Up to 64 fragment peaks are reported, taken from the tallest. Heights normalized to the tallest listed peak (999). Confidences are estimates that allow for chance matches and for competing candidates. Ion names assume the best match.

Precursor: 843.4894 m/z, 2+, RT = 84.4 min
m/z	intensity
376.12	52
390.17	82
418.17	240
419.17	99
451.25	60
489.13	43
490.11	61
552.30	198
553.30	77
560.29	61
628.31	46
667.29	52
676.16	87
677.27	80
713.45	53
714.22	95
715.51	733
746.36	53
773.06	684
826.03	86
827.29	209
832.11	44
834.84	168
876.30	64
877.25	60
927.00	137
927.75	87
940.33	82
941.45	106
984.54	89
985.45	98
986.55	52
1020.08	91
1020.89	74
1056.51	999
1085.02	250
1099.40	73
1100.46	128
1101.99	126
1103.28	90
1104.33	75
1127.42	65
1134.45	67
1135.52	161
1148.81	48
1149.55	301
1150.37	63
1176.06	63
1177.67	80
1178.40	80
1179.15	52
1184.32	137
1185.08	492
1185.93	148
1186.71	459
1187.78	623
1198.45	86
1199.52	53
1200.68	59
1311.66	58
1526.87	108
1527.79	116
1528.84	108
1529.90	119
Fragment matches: 552.30 is y2; 940.33 is y5; 553.30 is y2 13C; 1134.45 is b8; 560.29 is b3; 451.25 is y1; 746.36 is b5; 667.29 is y3; 376.12 is b1
Peptide: [TMTpro]-ALASVSWDTK[TMTpro] [more likely than not, 70%]
Precursor neutral mass: 1684.964 Da

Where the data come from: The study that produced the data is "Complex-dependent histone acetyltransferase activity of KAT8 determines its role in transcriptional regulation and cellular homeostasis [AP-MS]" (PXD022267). Biological source: Homo sapiens. Conditions of this sample: strain: THP-1; material: cells, anti-FLAG immunoprecipitate; treatment: anti-FLAG pull-down; mixed bait: parental, FLAG-KANSL2, FLAG-KANSL3, FLAG-KAT8. Protease: trypsin. Measured on Orbitrap Fusion Lumos (CID). MS2 resolution: low (0.5 m/z tolerance).